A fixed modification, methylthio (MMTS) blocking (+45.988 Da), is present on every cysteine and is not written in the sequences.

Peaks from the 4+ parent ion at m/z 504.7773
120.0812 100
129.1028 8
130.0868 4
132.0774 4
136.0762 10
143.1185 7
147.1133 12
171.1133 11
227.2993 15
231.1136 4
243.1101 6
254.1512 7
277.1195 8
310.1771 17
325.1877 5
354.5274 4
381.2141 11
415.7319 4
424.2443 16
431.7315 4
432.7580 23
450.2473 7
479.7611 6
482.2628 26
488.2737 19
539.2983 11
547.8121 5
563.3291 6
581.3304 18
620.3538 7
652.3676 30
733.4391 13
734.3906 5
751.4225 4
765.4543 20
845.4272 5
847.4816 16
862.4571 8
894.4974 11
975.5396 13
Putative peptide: LGAAHLGLNQFELAVTAYK, 99%
Modified residues: none | Formula: C93H146N24O26 | Precursor error: -1.9 ppm | Backbone bonds with an ion: 15 of 18 | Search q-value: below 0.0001 | Observed mass: 2015.080 Da | Order not fixed by the main ion series: L1-G2, A3-H5
Fragment assignments:
* 147.1133 = y1
* 310.1771 = y2
* 381.2141 = y3
* 482.2628 = y4
* 581.3304 = y5
* 652.3676 = y6
* 765.4543 = y7
* 894.4974 = y8
* 171.1133 = b2
* 450.2473 = b5
* 563.3291 = b6
* 620.3538 = b7
* 733.4391 = b8
* 847.4816 = b9
* 424.2443 = b9++
* 975.5396 = b10
* 488.2737 = b10++
* 129.1028 = y1-H2O
* 130.0868 = y1-NH3
* 415.7319 = b9-NH3++
* 479.7611 = b10-NH3++
* 143.1185 = a2
* 243.1101 = internal NQ
* 277.1195 = internal FE
* 120.0812 = immonium F
* 136.0762 = immonium Y

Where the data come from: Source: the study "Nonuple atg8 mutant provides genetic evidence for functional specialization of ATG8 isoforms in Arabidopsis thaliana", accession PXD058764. The sample was sourced from Arabidopsis thaliana. Experimental condition: strain: Col-0; material: seedlings, 7-day-old; extract: streptavidin pull-down of biotinylated proteins, on-bead trypsin digest. Enzyme: trypsin. Which instrument and fragmentation? Orbitrap Exploris 480 and HCD.